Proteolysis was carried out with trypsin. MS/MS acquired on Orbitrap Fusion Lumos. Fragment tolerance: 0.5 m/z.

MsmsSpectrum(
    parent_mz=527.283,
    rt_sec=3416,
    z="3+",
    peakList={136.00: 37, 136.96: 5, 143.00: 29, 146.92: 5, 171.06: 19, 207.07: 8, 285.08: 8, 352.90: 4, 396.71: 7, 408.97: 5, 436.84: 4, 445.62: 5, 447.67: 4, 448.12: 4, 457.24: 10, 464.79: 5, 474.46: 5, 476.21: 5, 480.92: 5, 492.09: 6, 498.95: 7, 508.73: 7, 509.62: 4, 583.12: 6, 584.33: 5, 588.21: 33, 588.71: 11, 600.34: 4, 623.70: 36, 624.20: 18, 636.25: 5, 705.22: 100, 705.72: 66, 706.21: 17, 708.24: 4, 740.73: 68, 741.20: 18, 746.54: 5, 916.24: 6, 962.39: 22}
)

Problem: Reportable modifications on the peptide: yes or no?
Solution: Modifications to report: none.

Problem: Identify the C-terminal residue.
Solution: That is arginine (R).

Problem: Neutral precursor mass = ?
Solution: In daltons, 1578.827, from (m/z − 1.00728) × 3.

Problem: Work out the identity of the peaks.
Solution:
* 636.25 = y5
* 962.39 = y9
* 588.21 = y11^2
* 623.70 = y12^2
* 705.22 = y13^2
* 740.73 = y14^2
* 171.06 = b2
* 408.97 = b8^2
* 600.34 = b6-H2O
* 143.00 = a2
* 136.00 = imm(Y)

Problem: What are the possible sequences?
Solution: VAYAGRPTGAYAQVR (prob. 99%)

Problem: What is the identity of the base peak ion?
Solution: The ion observed at m/z 705.22 is y13^2. It represents the last 13 residues (YAGRPTGAYAQVR), charge 2+.

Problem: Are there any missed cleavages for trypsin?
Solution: The peptide contains none.